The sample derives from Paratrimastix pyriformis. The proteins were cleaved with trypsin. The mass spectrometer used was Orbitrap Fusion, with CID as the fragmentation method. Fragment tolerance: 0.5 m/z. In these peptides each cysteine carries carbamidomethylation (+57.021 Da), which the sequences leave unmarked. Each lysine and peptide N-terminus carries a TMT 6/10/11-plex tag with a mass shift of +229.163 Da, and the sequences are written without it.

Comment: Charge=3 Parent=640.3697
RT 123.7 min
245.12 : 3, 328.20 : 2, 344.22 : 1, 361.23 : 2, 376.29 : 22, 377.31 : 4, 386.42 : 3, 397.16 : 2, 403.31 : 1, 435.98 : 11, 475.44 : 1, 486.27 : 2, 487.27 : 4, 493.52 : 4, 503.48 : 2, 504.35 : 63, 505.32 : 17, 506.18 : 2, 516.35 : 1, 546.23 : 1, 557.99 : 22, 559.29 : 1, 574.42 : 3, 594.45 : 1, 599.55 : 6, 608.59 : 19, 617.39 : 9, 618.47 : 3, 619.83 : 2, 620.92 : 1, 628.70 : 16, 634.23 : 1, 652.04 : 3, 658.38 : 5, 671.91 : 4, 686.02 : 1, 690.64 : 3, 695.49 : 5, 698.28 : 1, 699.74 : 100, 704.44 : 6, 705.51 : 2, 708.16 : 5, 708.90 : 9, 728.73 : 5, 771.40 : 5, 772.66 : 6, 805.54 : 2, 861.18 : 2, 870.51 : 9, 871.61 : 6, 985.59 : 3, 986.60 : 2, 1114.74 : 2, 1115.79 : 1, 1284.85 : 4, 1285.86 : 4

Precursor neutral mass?
First m/z − 1.00728, then × 3: 1918.087 Da.

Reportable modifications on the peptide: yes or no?
No modification to report.

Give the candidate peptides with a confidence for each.
MPSILVDETSIQK
Reliability: secure, 99%

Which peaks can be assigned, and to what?
b(11)-H2O++	699.74
y(2)	504.35
y(1)	376.29
b(8)++	557.99
b(9)++	608.59
y(2) isotope	505.32
b(6)++	435.98
b(6)	870.51
y(3)	617.39
y(4)	704.44
b(6) isotope	871.61
b(4)	658.38
y(1) isotope	377.31
y(2)-NH3	487.27
b(7)++	493.52
y(3) isotope	618.47
b(10)++	652.04
b(7)	985.59
y(4) isotope	705.51
y(2)-H2O	486.27
b(8)	1114.74
y(5)	805.54
b(1)	361.23
b(7) isotope	986.60
b(8) isotope	1115.79

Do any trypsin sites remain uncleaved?
It has none.

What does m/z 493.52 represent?
m/z 493.52: b(7)++, the first 7 residues (MPSILVD), charge 2+.

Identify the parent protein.
Proteasome subunit alpha type (PAPYR_948, A0ABQ8UUW4), residues 52 to 64.